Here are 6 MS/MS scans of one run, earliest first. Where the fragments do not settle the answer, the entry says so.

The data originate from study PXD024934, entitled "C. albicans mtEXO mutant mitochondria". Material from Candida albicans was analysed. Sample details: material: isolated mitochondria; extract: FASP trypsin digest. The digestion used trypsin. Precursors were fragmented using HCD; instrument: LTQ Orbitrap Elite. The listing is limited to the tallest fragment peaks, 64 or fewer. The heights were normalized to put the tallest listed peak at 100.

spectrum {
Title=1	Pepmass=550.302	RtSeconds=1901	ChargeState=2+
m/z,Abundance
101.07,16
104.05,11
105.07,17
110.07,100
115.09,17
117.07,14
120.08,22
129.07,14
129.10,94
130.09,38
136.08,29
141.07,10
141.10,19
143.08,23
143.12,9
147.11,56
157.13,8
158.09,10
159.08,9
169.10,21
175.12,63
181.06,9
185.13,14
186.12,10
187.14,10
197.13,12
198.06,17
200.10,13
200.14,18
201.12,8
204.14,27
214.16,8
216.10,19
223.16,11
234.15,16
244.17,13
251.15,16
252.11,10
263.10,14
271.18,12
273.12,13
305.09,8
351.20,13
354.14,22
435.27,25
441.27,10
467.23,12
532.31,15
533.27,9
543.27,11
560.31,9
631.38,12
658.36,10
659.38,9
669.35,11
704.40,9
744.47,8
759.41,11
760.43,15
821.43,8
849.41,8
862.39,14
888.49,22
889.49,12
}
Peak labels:
mz,ion
110.07,H immonium
129.10,y(1)-H2O
130.09,y(1)-NH3
147.11,y(1)
186.12,y(2)-H2O
204.14,y(2)
216.10,ASG internal
354.14,b(3)
441.27,y(9)++
467.23,b(4)
532.31,y(6)
631.38,y(7)
744.47,y(8)
Candidate: TDHLVASGIGK isolated at M+2, probability 0.90
Elemental formula: C47H80N14O16
Explained intensity: 37%

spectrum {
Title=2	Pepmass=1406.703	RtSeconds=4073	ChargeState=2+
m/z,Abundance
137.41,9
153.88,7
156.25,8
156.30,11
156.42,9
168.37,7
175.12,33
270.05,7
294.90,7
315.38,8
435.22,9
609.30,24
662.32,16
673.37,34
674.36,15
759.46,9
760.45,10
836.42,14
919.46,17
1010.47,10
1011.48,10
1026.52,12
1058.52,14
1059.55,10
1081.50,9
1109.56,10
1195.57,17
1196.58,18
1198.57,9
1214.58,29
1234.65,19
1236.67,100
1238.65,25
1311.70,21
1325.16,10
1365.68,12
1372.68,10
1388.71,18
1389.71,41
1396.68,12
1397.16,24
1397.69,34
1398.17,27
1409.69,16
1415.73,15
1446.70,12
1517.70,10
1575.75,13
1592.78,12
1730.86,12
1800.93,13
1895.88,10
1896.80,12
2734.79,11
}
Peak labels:
mz,ion
175.12,y(1)
673.37,y(6)
1010.47,b(8)
1011.48,b(8) 13C
1026.52,y(20)++
1058.52,y(11)
1081.50,b(9)
1195.57,y(12)
1196.58,y(12) 13C
1365.68,y(14)
1397.16,parent-H2O++
1397.69,parent-NH3++
1446.70,b(12)
1517.70,b(13)
1730.86,y(17)
1895.88,b(17)
Candidate: YPNQQEHLAHN(deam)IAVHAAGADAAIQDR isolated at M+1, probability 0.50; or YPNQQEHLAHNIAVHAAGADAAIQDR isolated at M+2, probability 0.40

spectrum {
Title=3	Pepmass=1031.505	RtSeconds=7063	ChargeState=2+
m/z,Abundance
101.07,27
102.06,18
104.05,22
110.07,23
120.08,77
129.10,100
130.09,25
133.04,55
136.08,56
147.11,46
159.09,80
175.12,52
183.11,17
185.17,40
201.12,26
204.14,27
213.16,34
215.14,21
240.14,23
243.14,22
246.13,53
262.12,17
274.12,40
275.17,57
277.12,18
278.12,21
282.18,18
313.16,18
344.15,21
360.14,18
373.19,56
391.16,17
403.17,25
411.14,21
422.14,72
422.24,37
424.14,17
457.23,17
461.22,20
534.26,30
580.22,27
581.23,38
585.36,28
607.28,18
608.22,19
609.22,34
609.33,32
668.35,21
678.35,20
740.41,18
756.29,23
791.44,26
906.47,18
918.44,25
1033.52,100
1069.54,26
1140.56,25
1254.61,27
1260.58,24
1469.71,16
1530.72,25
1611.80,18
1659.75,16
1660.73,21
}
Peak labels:
mz,ion
102.06,E immonium
104.05,M immonium
129.10,y(1)-H2O
130.09,y(1)-NH3
133.04,C(cam) immonium
136.08,Y immonium
147.11,y(1)
185.17,a(2)
213.16,b(2)
373.19,b(3)
668.35,y(5)
918.44,y(7)
1260.58,y(10)
Candidate: VIC(cam)LENANLDSYNYMIK isolated at M+2, probability 0.80; or other, probability 0.20

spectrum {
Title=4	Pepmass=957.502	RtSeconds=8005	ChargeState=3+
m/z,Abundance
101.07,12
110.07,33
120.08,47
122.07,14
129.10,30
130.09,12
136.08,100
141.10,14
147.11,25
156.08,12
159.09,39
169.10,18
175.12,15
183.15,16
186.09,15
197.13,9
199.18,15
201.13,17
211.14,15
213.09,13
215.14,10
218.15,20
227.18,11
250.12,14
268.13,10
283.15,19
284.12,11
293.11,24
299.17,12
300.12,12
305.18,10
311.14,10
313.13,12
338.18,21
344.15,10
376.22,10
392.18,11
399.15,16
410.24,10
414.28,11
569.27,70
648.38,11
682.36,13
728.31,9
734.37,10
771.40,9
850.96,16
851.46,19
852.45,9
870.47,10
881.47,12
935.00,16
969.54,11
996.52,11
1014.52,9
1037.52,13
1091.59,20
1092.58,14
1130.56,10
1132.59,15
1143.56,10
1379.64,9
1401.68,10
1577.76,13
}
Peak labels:
mz,ion
101.07,Q immonium
110.07,H immonium
136.08,Y immonium
156.08,y(1)
293.11,b(2)
344.15,y(3)
392.18,b(3)
410.24,PLAQ internal
569.27,y(6)
682.36,y(7)
734.37,b(7)
881.47,y(18)-NH3++
1091.59,y(11)
Candidate: YEVLSAAIGTSTLPSTSTPLAQIPGATSH, probability 0.90
Elemental formula: C126H204N32O44
Explained intensity: 31%

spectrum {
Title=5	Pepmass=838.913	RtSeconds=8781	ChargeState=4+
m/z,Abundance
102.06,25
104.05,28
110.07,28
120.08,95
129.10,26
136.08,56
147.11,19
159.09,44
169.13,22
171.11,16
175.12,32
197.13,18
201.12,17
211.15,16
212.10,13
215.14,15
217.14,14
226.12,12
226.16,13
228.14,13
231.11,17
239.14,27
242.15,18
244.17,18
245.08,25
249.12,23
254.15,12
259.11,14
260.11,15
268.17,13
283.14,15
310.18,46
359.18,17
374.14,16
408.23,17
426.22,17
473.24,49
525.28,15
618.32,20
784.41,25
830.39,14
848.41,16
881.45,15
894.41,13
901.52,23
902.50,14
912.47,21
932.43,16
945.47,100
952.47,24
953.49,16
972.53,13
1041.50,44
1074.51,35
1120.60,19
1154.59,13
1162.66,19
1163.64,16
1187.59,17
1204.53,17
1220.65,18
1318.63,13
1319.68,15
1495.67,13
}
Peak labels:
mz,ion
102.06,E immonium
104.05,M immonium
110.07,H immonium
120.08,F immonium
136.08,Y immonium
175.12,y(1)
228.14,VAG internal
242.15,b(2)
268.17,PVA internal
473.24,y(8)++
618.32,y(5)
830.39,y(7)-H2O
848.41,y(7)
932.43,b(8)
945.47,y(8)
1074.51,y(9)
1187.59,y(10)
1318.63,y(11)
1495.67,b(13)
Candidate: LQDYGFHAPTMSFPVAGTLMIEPTESENLR isolated at M+1, probability 0.90
Elemental formula: C149H227N37O47S2
Explained intensity: 41%

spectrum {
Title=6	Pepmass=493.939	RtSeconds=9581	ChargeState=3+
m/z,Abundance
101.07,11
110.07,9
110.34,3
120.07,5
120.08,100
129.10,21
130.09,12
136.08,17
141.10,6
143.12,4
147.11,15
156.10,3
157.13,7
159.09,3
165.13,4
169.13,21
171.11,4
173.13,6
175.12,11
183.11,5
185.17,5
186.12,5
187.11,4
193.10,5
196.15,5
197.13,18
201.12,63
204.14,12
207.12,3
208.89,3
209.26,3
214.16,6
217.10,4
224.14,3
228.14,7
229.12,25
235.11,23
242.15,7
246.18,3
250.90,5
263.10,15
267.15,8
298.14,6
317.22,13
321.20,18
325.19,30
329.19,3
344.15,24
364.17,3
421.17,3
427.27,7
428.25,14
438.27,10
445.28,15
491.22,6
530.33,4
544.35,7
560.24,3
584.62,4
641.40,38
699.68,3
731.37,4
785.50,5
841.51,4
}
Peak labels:
mz,ion
101.07,Q immonium
120.08,F immonium
129.10,y(1)-H2O
130.09,y(1)-NH3
143.12,LG-CO internal
147.11,y(1)
169.13,PV-CO internal
171.11,LG internal
186.12,y(2)-H2O
187.11,y(2)-NH3
197.13,PV internal
201.12,a(2)
204.14,y(2)
207.12,FS-CO internal
214.16,QL-CO internal
217.10,FS-H2O internal
228.14,VQ internal
229.12,b(2)
235.11,FS internal
242.15,QL internal
263.10,DF internal
317.22,y(3)
321.20,y(6)++
325.19,PVQ internal
344.15,b(3)
427.27,y(4)-H2O
428.25,y(4)-NH3
438.27,LPVQ internal
445.28,y(4)
491.22,b(4)
544.35,y(5)
641.40,y(6)
Candidate: DLDFFSLPVQLGK isolated at M+1, probability 0.99
Elemental formula: C70H107N15O20
Explained intensity: 78%